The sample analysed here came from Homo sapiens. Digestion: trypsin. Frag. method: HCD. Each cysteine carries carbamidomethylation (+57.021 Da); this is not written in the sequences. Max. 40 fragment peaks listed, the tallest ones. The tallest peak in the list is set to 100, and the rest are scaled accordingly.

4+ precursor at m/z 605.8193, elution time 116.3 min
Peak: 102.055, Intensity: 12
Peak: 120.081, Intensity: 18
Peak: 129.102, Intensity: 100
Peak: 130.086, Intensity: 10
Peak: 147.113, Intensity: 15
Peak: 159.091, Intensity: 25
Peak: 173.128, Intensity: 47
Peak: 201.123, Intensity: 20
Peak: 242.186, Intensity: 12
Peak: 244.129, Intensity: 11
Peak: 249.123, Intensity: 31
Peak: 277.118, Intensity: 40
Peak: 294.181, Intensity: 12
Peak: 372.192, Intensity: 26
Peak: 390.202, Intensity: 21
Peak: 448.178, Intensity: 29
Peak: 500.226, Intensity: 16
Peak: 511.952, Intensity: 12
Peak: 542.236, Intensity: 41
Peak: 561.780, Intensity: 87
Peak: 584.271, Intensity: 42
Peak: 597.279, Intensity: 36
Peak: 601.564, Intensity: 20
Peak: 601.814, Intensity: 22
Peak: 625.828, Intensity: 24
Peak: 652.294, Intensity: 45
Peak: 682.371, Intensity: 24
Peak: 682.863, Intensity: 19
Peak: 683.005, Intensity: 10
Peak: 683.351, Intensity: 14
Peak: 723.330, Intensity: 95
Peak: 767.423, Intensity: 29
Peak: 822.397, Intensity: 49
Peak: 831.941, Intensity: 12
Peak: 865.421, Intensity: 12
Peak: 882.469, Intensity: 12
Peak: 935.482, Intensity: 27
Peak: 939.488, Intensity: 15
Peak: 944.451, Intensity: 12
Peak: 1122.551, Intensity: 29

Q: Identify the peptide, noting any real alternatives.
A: KDIWNTEGILKPADRSFSQSK
Chance of being right: 0.99

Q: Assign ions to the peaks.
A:
129.102,y1-H2O+
561.780,y10++
1122.551,y10+
767.423,y14++
159.091,imm(W)
682.371,y12++
625.828,y11++
601.814,precursor-NH3++++ 13C
601.564,precursor-NH3++++
120.081,imm(F)
147.113,y1+
939.488,y17++
944.451,b8+
511.952,y14+++
882.469,y16++
102.055,imm(E)
831.941,y15++
244.129,b2+
130.086,y1-NH3+
Likely also present: EFLVAGGEDFK [z=2] - b2+ 277.118, y2+ 294.181, b3+ 390.202, y6+ 652.294, y7+ 723.330, y8+ 822.397, y9+ 935.482